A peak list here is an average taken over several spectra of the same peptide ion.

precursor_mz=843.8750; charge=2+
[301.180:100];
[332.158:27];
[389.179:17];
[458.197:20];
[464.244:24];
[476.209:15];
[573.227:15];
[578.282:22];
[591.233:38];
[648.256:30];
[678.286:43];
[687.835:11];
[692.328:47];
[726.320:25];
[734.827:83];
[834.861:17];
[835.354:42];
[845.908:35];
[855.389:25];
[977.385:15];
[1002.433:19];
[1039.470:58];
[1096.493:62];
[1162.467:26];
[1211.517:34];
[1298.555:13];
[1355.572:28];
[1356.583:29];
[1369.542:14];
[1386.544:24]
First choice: SMLGSDGPSYNNYPGK
Confidence: 0.99
Theoretical neutral mass: 1685.7355 Da; Share of listed intensity explained: 89%; Backbone bonds with an ion: 11 of 15
Peaks accounted for: y_3 (301.180), y_4 (464.244), y_5 (578.282), y_6 (692.328), y_7 (855.389), y_9 (1039.470), y_10 (1096.493), y_11 (1211.517), y_12 (1298.555), y_13 (1355.572), y_13++ (678.286), y_14++ (734.827), b_3 (332.158), b_4 (389.179), b_5 (476.209), b_6 (591.233), b_7 (648.256), b_13 (1386.544), y_14-NH3++ (726.320), b_5-H2O (458.197), b_6-H2O (573.227), b_10-H2O (977.385), prec-H2O++ (834.861), prec-NH3++ (835.354), y_13 iso1 (1356.583)

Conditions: The analysed material came from Zea mays. Fragmentation: CID.